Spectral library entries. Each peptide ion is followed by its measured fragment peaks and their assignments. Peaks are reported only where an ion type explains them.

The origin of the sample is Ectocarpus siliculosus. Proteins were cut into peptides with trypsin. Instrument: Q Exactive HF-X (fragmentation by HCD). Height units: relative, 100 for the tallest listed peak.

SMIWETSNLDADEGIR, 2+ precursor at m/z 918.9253
mz:159.092 int:49 = Imm-W;
mz:175.119 int:21 = y1+;
mz:191.085 int:36 = a2+;
mz:219.080 int:84 = b2+;
mz:288.135 int:7 = internal-WE-CO;
mz:316.129 int:24 = internal-WE;
mz:332.164 int:49 = b3+;
mz:345.225 int:26 = y3+;
mz:417.178 int:8 = internal-WET;
mz:429.213 int:6 = internal-IWE;
mz:474.268 int:38 = y4+;
mz:518.244 int:19 = b4+;
mz:589.300 int:13 = y5+;
mz:647.288 int:11 = b5+;
mz:660.331 int:45 = y6+;
mz:744.339 int:6 = y13-H2O++;
mz:775.357 int:52 = y7+;
mz:888.436 int:25 = y8+;
mz:1002.486 int:29 = y9+;
mz:1089.518 int:57 = y10+;
mz:1190.565 int:100 = y11+;
mz:1301.603 int:16 = y12-H2O+;
mz:1302.587 int:12 = y12-NH3+;
mz:1319.612 int:71 = y12+;
mz:1488.651 int:6 = y13-NH3+;
mz:1505.690 int:45 = y13+
Confidence in the match: 99%

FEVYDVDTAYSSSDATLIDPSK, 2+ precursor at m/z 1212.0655
mz:234.145 int:11 = y2+;
mz:235.144 int:7 = internal-VY-CO;
mz:249.123 int:19 = a2+;
mz:263.139 int:6 = internal-VY;
mz:277.118 int:100 = b2+;
mz:279.097 int:9 = internal-YD;
mz:313.188 int:5 = y3-H2O+;
mz:331.198 int:77 = y3+;
mz:376.187 int:54 = b3+;
mz:378.165 int:31 = internal-VYD;
mz:446.224 int:54 = y4+;
mz:493.190 int:14 = internal-YDVD;
mz:507.209 int:8 = internal-EVYD;
mz:511.259 int:6 = a4+;
mz:539.250 int:7 = b4+;
mz:559.308 int:21 = y5+;
mz:636.267 int:8 = b5-H2O+;
mz:654.276 int:31 = b5+;
mz:672.393 int:19 = y6+;
mz:725.347 int:6 = a6+;
mz:753.346 int:11 = b6+;
mz:773.445 int:14 = y7+;
mz:844.479 int:17 = y8+;
mz:868.366 int:7 = b7+;
mz:959.499 int:8 = y9+;
mz:969.418 int:6 = b8+;
mz:1022.445 int:6 = b9-H2O+;
mz:1040.453 int:7 = b9+;
mz:1046.533 int:15 = y10+;
mz:1133.566 int:23 = y11+;
mz:1203.574 int:7 = y12-NH3+;
mz:1220.600 int:57 = y12+;
mz:1383.663 int:64 = y13+;
mz:1454.702 int:32 = y14+;
mz:1555.746 int:26 = y15+;
mz:1652.757 int:8 = y16-H2O+;
mz:1670.775 int:49 = y16+;
mz:1769.844 int:13 = y17+;
mz:1884.884 int:16 = y18+;
mz:2047.937 int:8 = y19+
Confidence in the match: 99%

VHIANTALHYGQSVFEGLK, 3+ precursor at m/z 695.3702
mz:147.113 int:31 = y1+;
mz:209.141 int:15 = a2+;
mz:237.135 int:100 = b2+;
mz:260.197 int:10 = y2+;
mz:317.219 int:16 = y3+;
mz:350.220 int:26 = b3+;
mz:593.333 int:11 = y5+;
mz:632.817 int:15 = y11++;
mz:779.426 int:10 = y7+;
mz:867.942 int:32 = y16++;
mz:890.458 int:11 = y8-NH3+;
mz:924.488 int:36 = y17++;
mz:964.510 int:35 = y9+;
mz:1127.573 int:33 = y10+;
mz:1264.632 int:17 = y11+
Confidence in the match: 99%